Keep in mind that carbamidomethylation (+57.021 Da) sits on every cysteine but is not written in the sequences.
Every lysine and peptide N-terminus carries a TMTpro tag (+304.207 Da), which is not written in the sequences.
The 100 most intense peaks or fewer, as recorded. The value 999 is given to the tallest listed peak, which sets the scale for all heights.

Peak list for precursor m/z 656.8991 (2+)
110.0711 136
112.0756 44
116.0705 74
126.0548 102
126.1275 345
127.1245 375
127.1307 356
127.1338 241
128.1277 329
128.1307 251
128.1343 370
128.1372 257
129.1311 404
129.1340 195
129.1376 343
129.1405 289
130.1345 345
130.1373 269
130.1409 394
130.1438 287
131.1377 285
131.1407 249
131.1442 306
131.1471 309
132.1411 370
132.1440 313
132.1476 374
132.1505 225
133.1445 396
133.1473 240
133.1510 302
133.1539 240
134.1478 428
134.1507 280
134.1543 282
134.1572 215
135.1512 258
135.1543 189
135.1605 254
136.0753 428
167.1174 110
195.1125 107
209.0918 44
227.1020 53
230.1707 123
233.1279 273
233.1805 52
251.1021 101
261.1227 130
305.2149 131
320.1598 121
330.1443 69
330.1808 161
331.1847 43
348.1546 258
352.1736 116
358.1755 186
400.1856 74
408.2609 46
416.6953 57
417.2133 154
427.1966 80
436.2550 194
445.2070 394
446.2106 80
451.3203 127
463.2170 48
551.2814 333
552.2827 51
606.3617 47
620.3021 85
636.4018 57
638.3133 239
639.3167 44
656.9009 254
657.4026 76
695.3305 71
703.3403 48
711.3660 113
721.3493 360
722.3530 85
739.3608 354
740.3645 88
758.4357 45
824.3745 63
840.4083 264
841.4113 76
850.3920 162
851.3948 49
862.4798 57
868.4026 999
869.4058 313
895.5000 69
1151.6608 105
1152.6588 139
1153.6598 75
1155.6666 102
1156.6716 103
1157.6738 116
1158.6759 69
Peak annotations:
126.1275  reporter
127.1245  reporter
127.1307  reporter
127.1338  reporter
128.1277  reporter
128.1307  reporter
128.1343  reporter
128.1372  reporter
129.1311  reporter
129.1340  reporter
129.1376  reporter
129.1405  reporter
130.1345  reporter
130.1373  reporter
130.1409  reporter
130.1438  reporter
131.1377  reporter
131.1407  reporter
131.1442  reporter
131.1471  reporter
132.1411  reporter
132.1440  reporter
132.1476  reporter
132.1505  reporter
133.1445  reporter
133.1473  reporter
133.1510  reporter
133.1539  reporter
134.1478  reporter
134.1507  reporter
134.1543  reporter
134.1572  reporter
135.1512  reporter
135.1543  reporter
135.1605  reporter
305.2149  intact tag
451.3203  y1
606.3617  b3
636.4018  y3
656.9009  p^2+
657.4026  p^2+ M+1
862.4798  b6
895.5000  y6
Top candidate: LGMAGQK (confidence 0.90)
Mods: only the fixed ones; Chemical formula: C45[13C]14H103N11[15N]4O15S; Calculated monoisotopic mass: 1311.7830 Da; Error: +0.5 ppm; Explained intensity: 58%; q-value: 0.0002; Species: Homo sapiens; Precursor neutral mass: 1311.784 Da

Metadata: Sample from Homo sapiens. The sample: material: cells. Digested with trypsin. These are HCD spectra.